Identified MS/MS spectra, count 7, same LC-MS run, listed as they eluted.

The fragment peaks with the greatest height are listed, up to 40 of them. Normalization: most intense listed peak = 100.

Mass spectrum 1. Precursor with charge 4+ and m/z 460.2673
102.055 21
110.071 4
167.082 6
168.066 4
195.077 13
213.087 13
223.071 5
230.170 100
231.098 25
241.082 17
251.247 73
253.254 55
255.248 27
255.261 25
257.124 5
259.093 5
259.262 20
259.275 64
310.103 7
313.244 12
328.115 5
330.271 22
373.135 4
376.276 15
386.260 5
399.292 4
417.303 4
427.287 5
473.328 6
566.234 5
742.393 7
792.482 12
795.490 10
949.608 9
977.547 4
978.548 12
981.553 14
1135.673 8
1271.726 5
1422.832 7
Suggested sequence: EESK[+229.1629]GESEK[+229.1629]K[+229.1629]
Confidence: 0.85
Other possibilities: something unlisted (confidence 0.15)
Modifications: a TMT 6/10/11-plex tag on K4, a TMT 6/10/11-plex tag on K9 and a TMT 6/10/11-plex tag on K10; Calculated monoisotopic mass: 1837.0401 Da; Mass error: -0.0 ppm; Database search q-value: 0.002; Observed mass: 1837.040 Da
Assigned peaks:
a1: 102.055
tag ion: 230.170
a2: 231.098
b2-H2O: 241.082
b2: 259.093
b3-H2O: 328.115
y1: 376.276
b5-H2O: 742.393
y4: 949.608
y6: 1135.673

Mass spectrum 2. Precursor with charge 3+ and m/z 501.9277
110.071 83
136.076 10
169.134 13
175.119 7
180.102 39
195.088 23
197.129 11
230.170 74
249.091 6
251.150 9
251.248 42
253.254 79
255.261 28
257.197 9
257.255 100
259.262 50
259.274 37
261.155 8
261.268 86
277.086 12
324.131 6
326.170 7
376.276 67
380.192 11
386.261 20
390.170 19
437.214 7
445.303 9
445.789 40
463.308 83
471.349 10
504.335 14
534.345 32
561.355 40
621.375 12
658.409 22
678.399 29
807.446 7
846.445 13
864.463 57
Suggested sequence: LM[+15.9949]ELHGEGSASK[+229.1629]
Confidence: 0.99
Modifications: oxidation on M2 and a TMT 6/10/11-plex tag on K12; Calculated monoisotopic mass: 1502.7602 Da; Mass error: +0.7 ppm; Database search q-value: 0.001; Observed mass: 1502.761 Da
Assigned peaks:
H immonium: 110.071
b2-CH4SO: 197.129
tag ion: 230.170
int HGE: 324.131
b3-CH4SO: 326.170
y1: 376.276
int ELH: 380.192
b3: 390.170
int ELHG: 437.214
y2: 463.308
y3: 534.345
y4: 621.375
y5: 678.399
y6: 807.446
y7-H2O: 846.445
y7: 864.463

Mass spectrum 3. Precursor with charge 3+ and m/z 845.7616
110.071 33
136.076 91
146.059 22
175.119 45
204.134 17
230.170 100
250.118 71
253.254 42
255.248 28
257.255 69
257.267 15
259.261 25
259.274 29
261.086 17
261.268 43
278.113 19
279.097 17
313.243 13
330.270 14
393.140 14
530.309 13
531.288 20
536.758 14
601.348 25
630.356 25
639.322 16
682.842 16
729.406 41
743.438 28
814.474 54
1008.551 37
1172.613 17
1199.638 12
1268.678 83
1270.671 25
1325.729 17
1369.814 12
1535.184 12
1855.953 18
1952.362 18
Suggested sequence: NYDEGTTEK[+229.1629]PYGHALVAGIDR
Confidence: 0.99
Modifications: a TMT 6/10/11-plex tag on K9; Calculated monoisotopic mass: 2534.2604 Da; Mass error: +1.0 ppm; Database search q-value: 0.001; Observed mass: 2534.263 Da
Assigned peaks:
H immonium: 110.071
Y immonium: 136.076
y1: 175.119
tag ion: 230.170
a2: 250.118
b2-NH3: 261.086
b2: 278.113
int YD: 279.097
b3: 393.140
y5: 531.288
y6: 630.356
int PYGHAL: 639.322
y7: 743.438
y8: 814.474
y10: 1008.551
y12: 1268.678

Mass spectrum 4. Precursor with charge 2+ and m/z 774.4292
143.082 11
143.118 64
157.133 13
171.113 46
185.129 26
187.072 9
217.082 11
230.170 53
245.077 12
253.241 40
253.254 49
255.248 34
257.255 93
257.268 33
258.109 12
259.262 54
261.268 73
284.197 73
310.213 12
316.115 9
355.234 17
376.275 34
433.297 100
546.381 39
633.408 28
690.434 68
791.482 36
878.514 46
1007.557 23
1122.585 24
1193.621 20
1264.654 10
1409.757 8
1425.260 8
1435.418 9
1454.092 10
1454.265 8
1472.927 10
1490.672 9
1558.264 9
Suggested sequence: GILAADESTGSIGK[+229.1629]
Confidence: 0.99
Modifications: a TMT 6/10/11-plex tag on K14; Calculated monoisotopic mass: 1546.8405 Da; Mass error: +2.1 ppm; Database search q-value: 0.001; Observed mass: 1546.844 Da
Assigned peaks:
int AA: 143.082
a2: 143.118
int LA-CO: 157.133
b2: 171.113
int LA: 185.129
int AD: 187.072
int ES: 217.082
tag ion: 230.170
int DE: 245.077
int AAD: 258.109
b3: 284.197
int ADE: 316.115
b4: 355.234
y1: 376.275
y2: 433.297
y3: 546.381
y4: 633.408
y5: 690.434
y6: 791.482
y7: 878.514
y8: 1007.557
y9: 1122.585
y10: 1193.621
y11: 1264.654

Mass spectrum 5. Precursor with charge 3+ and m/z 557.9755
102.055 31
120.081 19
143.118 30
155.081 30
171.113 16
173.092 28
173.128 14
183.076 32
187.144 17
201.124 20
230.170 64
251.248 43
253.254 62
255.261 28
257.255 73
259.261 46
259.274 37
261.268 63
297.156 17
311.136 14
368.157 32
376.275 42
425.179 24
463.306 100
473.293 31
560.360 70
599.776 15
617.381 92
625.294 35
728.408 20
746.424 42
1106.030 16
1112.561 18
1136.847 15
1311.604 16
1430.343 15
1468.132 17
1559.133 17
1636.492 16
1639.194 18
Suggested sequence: EAGAGGLSIAVEGPSK[+229.1629]
Confidence: 0.90
Modifications: a TMT 6/10/11-plex tag on K16; Calculated monoisotopic mass: 1670.9042 Da; Mass error: +0.3 ppm; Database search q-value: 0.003; Observed mass: 1670.905 Da
Assigned peaks:
a1: 102.055
int GL-CO: 143.118
int GP: 155.081
int GL: 171.113
a2: 173.092
int LS-CO: 173.128
b2-H2O: 183.076
int LS: 201.124
tag ion: 230.170
b4-H2O: 311.136
b5-H2O: 368.157
y1: 376.275
b6-H2O: 425.179
y2: 463.306
y3: 560.360
y4: 617.381
b8-H2O: 625.294
y5-H2O: 728.408
y5: 746.424
b13: 1112.561

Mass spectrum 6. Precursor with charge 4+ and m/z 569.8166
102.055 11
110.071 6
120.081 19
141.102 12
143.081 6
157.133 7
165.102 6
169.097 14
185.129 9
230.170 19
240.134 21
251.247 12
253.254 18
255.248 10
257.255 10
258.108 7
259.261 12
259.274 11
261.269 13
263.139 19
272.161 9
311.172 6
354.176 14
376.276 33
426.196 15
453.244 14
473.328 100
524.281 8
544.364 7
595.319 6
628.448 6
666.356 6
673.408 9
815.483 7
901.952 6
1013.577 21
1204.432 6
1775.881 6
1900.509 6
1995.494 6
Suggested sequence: LASVPAGGAVAAAPAAADAAEAPK[+229.1629]
Confidence: 0.90
Modifications: a TMT 6/10/11-plex tag on K24; Calculated monoisotopic mass: 2275.2375 Da; Mass error: -0.1 ppm; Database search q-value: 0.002; Observed mass: 2275.237 Da
Assigned peaks:
E immonium: 102.055
a2: 157.133
b2: 185.129
tag ion: 230.170
int AAP: 240.134
int AAD: 258.108
b3: 272.161
int AAAP: 311.172
int PAGGA: 354.176
y1: 376.276
int PAAAD: 426.196
int PAGGAV: 453.244
y2: 473.328
y3: 544.364
y4: 673.408
y6: 815.483

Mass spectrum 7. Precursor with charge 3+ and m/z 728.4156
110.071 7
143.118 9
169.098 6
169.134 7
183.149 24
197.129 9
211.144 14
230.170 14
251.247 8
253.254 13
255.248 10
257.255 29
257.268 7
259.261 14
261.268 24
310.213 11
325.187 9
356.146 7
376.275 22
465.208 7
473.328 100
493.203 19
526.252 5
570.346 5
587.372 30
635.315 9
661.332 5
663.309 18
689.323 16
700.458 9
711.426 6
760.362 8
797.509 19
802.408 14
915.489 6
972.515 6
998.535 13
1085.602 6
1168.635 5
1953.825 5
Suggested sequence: VAPEEHPVLLTEAPLNPK[+229.1629]
Confidence: 0.99
Modifications: a TMT 6/10/11-plex tag on K18; Calculated monoisotopic mass: 2182.2201 Da; Mass error: +2.2 ppm; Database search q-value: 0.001; Observed mass: 2182.225 Da
Assigned peaks:
H immonium: 110.071
a2: 143.118
int AP: 169.098
int PV-CO: 169.134
int PL-CO: 183.149
int PV: 197.129
int PL: 211.144
tag ion: 230.170
int PVL: 310.213
int PLN: 325.187
int PEE: 356.146
y1: 376.275
y2: 473.328
int PEEH: 493.203
b5: 526.252
y3-NH3: 570.346
y3: 587.372
a6: 635.315
b6: 663.309
int PEEHPV: 689.323
y4: 700.458
b7: 760.362
y5: 797.509
b9: 972.515
b10: 1085.602
b11-H2O: 1168.635

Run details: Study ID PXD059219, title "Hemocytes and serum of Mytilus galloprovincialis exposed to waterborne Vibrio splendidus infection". Taxon: Mytilus galloprovincialis. Recorded for this sample: run type: fraction series; material: hemocytes; tmt mix: 5 control and 5 Vibrio splendidus infected pools; fraction: high pH fraction 3. Enzyme: trypsin. Instrument = LTQ Orbitrap Elite.